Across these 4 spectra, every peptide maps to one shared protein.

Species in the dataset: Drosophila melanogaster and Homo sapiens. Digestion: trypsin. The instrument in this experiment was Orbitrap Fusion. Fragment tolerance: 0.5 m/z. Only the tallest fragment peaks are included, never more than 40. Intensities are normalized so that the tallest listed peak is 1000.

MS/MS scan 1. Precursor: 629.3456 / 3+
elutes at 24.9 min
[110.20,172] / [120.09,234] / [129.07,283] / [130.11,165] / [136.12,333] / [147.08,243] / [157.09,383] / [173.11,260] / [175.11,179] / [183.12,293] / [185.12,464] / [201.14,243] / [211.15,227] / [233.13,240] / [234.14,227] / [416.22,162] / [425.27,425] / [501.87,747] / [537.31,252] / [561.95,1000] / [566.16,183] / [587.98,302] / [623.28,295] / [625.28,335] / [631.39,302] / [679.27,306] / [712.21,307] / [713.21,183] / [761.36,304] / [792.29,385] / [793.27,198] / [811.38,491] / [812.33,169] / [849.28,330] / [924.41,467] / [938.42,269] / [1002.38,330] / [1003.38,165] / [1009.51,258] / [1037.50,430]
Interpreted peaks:
* 811.38 = b7
* 924.41 = b8
* 1037.50 = b9
* 425.27 = y7^2+
* 625.28 = y5
* 136.12 = imm Y
* 849.28 = y7
* 712.21 = y6
* 761.36 = b13^2+
* 587.98 = b10^2+
* 631.39 = b11^2+
* 623.28 = prec-H2O^3+
* 183.12 = y3^2+
* 129.07 = y1-H2O
* 147.08 = y1
* 713.21 = y6 isotope
* 812.33 = b7 isotope
Best candidate: LRGEILELIHSPYMSK
Assignment confidence: confident, 99%
Also possible: none close

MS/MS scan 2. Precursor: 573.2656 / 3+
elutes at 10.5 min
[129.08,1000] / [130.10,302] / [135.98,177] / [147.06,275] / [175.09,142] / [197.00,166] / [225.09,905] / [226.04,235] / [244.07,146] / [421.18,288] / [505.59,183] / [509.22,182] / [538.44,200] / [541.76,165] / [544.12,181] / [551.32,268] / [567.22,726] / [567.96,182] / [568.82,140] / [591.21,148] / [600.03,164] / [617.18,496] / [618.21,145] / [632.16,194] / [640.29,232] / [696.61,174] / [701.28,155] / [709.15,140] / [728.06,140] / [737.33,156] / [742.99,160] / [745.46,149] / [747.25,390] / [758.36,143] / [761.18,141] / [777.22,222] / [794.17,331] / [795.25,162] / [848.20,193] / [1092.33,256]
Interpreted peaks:
* 129.08 = y1-H2O
* 225.09 = b2
* 567.22 = prec-H2O^3+
* 617.18 = y5
* 747.25 = y13^2+
* 421.18 = y3
* 147.06 = y1
* 551.32 = b10^2+
* 1092.33 = y9
* 640.29 = b12-H2O^2+
* 777.22 = y6
* 848.20 = y7
* 696.61 = y12^2+
* 197.00 = a2
* 244.07 = y2-NH3
* 618.21 = y5 isotope
Best candidate: SHTGDKPFAC[Carbamidomethyl]PVC[Carbamidomethyl]NK
Assignment confidence: confident, 99%
Also possible: none close

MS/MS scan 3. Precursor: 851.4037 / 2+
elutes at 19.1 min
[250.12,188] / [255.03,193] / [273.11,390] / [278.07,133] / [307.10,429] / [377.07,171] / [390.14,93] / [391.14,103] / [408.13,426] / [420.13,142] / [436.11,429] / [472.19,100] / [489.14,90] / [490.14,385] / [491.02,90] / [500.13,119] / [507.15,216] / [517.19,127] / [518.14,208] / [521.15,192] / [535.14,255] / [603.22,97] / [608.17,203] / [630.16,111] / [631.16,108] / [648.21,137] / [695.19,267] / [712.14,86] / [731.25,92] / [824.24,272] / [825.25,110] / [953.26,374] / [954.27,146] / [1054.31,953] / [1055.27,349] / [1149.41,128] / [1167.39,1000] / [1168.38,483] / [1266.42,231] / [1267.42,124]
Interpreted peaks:
* 1167.39 = y10
* 1054.31 = y9
* 1168.38 = y10 isotope
* 307.10 = y2
* 436.11 = b4
* 408.13 = a4
* 273.11 = b3
* 953.26 = y8
* 1055.27 = y9 isotope
* 824.24 = y7
* 695.19 = y6
* 535.14 = b5
* 1266.42 = y11
* 507.15 = a5
* 518.14 = b5-NH3
* 608.17 = y5
* 255.03 = b3-H2O
* 521.15 = y4
* 954.27 = y8 isotope
* 420.13 = y3
* 648.21 = b6
* 1149.41 = y10-H2O
* 517.19 = b5-H2O
* 1267.42 = y11 isotope
* 630.16 = b6-H2O
* 825.25 = y7 isotope
* 731.25 = b7-H2O
Best candidate: GTNYVLTEESSTIC[Carbamidomethyl]K
Assignment confidence: confident, 99%
Also possible: none close

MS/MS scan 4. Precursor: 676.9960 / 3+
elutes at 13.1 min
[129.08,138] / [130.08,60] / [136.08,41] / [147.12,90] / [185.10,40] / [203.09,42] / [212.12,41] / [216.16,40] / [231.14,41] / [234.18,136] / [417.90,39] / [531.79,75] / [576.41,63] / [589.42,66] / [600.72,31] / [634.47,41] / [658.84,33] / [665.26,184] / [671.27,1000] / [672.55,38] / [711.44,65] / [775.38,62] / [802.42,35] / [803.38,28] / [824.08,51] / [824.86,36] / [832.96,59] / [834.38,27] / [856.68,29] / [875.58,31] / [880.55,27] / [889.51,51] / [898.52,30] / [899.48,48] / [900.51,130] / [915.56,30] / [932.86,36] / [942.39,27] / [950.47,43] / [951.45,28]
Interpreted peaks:
* 671.27 = prec-H2O^3+
* 129.08 = y1-H2O
* 234.18 = y2
* 900.51 = y15^2+
* 147.12 = y1
* 711.44 = y12^2+
* 775.38 = y13^2+
* 212.12 = b2-H2O
* 136.08 = imm Y
* 216.16 = y2-H2O
* 898.52 = b15^2+
Best candidate: QTSYKEDDLDRETTISK
Assignment confidence: confident, 99%
Also possible: none close

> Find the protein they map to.
Zinc finger protein ZIPIC (ZIPIC, Q9VAB8, Drosophila melanogaster).

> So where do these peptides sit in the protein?
GTNYVLTEESSTICK (38-52), LRGEILELIHSPYMSK (71-86), QTSYKEDDLDRETTISK (90-106), SHTGDKPFACPVCNK (390-404).

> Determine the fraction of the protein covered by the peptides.
The peptides cover 63 of the 457 residues, i.e. 14%.